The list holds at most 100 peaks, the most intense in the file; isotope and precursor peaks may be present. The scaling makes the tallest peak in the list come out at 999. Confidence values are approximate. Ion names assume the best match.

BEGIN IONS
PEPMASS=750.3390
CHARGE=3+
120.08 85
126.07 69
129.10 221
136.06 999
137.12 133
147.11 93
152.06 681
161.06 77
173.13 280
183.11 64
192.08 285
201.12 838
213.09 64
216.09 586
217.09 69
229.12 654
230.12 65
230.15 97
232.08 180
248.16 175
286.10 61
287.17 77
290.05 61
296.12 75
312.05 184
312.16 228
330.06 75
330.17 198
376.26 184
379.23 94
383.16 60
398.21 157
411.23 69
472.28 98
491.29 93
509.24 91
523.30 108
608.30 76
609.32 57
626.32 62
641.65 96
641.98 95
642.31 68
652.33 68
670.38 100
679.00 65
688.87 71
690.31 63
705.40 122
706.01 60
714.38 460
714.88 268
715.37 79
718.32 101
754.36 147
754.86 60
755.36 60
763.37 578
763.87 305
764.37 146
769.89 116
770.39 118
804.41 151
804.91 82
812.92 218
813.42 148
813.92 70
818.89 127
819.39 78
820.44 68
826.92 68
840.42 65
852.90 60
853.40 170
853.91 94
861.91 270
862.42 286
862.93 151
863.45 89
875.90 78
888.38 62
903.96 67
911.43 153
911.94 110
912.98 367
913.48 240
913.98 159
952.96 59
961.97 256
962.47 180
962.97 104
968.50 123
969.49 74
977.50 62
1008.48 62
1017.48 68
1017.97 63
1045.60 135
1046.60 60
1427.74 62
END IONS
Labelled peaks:
201.12: a2
229.12: b2
763.37: y13 2+
714.38: y13-H3PO4 2+
763.87: y13 2+ isotope
862.42: y15-H3PO4 2+ isotope
861.91: y15-H3PO4 2+
714.88: y13-H3PO4 2+ isotope
961.97: y17-H3PO4 2+
312.16: b3-H2O
129.10: y1-H2O
330.17: b3
376.26: y3
962.47: y17-H3PO4 2+ isotope
248.16: y2
911.43: y16-H3PO4 2+
862.93: y15-H3PO4 2+ 2nd isotope
754.36: y13-H2O 2+
764.37: y13 2+ 2nd isotope
1045.60: y9
818.89: y14-NH3 2+
705.40: y6
911.94: y16-H3PO4 2+ isotope
523.30: y9 2+
962.97: y17-H3PO4 2+ 2nd isotope
230.15: y2-H2O
491.29: y4
147.11: y1
715.37: y13-H3PO4 2+ 2nd isotope
819.39: y14-NH3 2+ isotope
411.23: b4-H2O
820.44: y7
230.12: b2 isotope
888.38: b16-H3PO4 2+
1427.74: y13-H3PO4
626.32: b6-H3PO4
1046.60: y9 isotope
755.36: y13-H2O 2+ 2nd isotope
754.86: y13-H2O 2+ isotope
Call: VETVS[Phospho]QPSES[Phospho]PKDTIDKTK
Reliability: probable
Other possibilities: n/a
PTMs: phosphorylation on S5 and phosphorylation on S10; Mass error: +1.7 ppm; Residues whose order the peaks leave open: V1-E2, V4-Q6, P7-S10, P11-K12, T14-I15

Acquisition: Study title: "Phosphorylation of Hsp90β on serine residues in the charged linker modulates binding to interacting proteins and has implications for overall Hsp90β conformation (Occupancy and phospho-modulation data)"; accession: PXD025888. The origin of the sample is Homo sapiens. Mass spectrometer used: Orbitrap Fusion.